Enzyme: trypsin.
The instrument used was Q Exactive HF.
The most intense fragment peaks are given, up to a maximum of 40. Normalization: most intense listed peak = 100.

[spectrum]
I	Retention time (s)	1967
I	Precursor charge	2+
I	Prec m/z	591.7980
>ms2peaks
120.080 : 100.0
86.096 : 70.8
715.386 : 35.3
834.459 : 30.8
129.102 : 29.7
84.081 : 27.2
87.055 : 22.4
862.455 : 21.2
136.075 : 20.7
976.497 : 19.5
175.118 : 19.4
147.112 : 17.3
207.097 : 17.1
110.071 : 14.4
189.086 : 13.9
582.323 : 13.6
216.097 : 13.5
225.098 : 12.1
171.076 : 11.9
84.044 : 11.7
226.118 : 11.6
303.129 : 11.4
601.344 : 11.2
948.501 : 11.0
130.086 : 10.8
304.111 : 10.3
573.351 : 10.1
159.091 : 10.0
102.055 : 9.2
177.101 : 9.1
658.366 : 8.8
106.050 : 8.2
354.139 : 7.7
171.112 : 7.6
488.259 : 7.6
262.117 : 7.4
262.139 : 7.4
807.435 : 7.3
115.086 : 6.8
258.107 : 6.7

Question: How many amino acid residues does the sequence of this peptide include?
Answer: Number of residues: 11.

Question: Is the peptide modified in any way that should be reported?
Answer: No, nothing to report.

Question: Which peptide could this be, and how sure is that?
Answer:
1. RPFSIGGFNTS 0.99

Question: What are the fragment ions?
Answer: 86.096: imm L/I; 87.055: imm N; 106.050: y1; 120.080: imm F; 171.112: internal-IG; 189.086: y2-H2O; 207.097: y2; 216.097: internal-NT; 262.117: internal-FN; 303.129: y3-H2O; 304.111: y3-NH3; 488.259: b4; 573.351: a5; 601.344: b5; 658.366: b6; 715.386: b7; 834.459: a8; 862.455: b8; 948.501: a9; 976.497: b9